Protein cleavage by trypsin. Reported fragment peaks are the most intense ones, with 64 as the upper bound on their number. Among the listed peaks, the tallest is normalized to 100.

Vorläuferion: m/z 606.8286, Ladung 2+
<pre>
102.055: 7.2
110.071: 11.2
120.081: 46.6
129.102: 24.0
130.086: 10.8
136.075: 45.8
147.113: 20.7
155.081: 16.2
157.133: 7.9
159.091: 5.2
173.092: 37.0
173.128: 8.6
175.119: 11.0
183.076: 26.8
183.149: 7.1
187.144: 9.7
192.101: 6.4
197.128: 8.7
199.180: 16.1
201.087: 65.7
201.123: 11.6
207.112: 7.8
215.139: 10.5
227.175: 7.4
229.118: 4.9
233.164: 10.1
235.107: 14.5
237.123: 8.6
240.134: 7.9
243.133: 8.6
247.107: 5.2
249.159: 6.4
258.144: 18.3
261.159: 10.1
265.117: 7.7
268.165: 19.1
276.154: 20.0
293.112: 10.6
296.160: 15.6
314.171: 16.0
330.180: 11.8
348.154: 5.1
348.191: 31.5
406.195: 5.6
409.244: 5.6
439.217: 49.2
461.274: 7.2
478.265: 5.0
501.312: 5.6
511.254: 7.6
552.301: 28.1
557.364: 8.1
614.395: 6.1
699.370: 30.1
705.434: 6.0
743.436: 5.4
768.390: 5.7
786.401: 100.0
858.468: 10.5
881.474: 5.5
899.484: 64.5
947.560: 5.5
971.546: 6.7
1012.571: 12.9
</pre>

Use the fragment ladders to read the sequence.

The uncharged mass of the precursor at m/z 606.8286 (2+) is 1211.643 Da.

From the C-terminus, the y series, with water plus one proton (19.018) as its origin:
y1 147.113: +128.095 = K
y2 276.154: +129.041 = E
y3 439.217: +163.063 = Y
y4 552.301: +113.084 = L/I
y5 699.370: +147.069 = F
y6 786.401: +87.031 = S
y7 899.484: +113.083 = L/I
y8 1012.571: +113.087 = L/I
Delta (MH+ - last y): 200.08 = a gap (could be A + E, in either order)

From a start of one proton (1.007), the b ions read from the N-terminal end:
b2 201.087: +200.080 = a gap (could be A + E, in either order)
b3 314.171: +113.084 = L/I

The steps fix [200.080]LLSFLYEK, where a mass stands for residues that they leave open. Any L could be I.

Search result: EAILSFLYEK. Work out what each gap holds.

EA accounts for the 200.080 gap (calc. 200.080).
Calculated mass 1211.644 Da; observed 1211.643 Da.

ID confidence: 99%
Annotation:
- 102.055: a1+
- 120.081: immonium F
- 129.102: y1-H2O+
- 130.086: y1-NH3+
- 136.075: immonium Y
- 147.113: y1+
- 173.092: a2+
- 173.128: internal LS-CO
- 183.076: b2-H2O+
- 199.180: internal IL-CO
- 201.087: b2+
- 201.123: internal LS
- 207.112: internal SF-CO
- 227.175: internal IL
- 233.164: internal FL-CO
- 235.107: internal SF
- 258.144: y2-H2O+
- 261.159: internal FL
- 265.117: internal YE-CO
- 276.154: y2+
- 293.112: internal YE
- 296.160: b3-H2O+
- 314.171: b3+
- 330.180: internal LSF-H2O
- 348.191: internal LSF
- 406.195: internal LYE
- 409.244: b4-H2O+
- 439.217: y3+
- 461.274: internal ILSF
- 511.254: internal SFLY
- 552.301: y4+
- 699.370: y5+
- 768.390: y6-H2O+
- 786.401: y6+
- 881.474: y7-H2O+
- 899.484: y7+
- 1012.571: y8+